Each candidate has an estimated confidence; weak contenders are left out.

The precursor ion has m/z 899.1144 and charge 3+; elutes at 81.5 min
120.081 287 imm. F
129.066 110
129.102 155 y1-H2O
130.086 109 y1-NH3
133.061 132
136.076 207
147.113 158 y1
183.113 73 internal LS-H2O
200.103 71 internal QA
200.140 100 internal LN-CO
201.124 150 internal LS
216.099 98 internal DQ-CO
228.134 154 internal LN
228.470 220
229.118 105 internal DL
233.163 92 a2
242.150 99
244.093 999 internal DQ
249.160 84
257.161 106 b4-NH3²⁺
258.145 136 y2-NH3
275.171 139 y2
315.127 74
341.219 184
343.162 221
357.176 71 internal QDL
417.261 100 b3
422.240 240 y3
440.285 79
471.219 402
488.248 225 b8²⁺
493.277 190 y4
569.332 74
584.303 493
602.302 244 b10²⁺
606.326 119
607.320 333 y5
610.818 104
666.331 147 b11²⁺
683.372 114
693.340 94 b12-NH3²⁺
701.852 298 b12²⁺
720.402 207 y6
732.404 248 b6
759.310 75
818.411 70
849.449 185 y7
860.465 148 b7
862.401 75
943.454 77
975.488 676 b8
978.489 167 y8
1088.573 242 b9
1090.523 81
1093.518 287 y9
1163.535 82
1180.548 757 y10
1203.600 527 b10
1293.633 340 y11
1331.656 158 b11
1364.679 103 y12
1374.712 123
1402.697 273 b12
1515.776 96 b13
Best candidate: IFRLSDQDLDQALSDEELNAFQK
Confidence in the match: secure
Mods: none; Molecular formula: C117H183N31O42; Share of listed intensity explained: 74%; Backbone bonds with an ion: 18 of 22; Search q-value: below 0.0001; Protein match: Mitochondrial Rho GTPase 2 (RHOT2, Q8IXI1); Organism: Homo sapiens; Neutral mass: 2694.321 Da; Order not shown by the fragments: I1-R3, L4-D6

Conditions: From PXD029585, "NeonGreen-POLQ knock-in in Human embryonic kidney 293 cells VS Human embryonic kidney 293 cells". The sample was taken from Homo sapiens. The sample: strain: HEK-293T; material: nuclear extract; extract: mNeonGreen-Trap immunoprecipitation. Protein digestion was performed with trypsin. MS2 spectra: HCD, acquired on Orbitrap Exploris 480.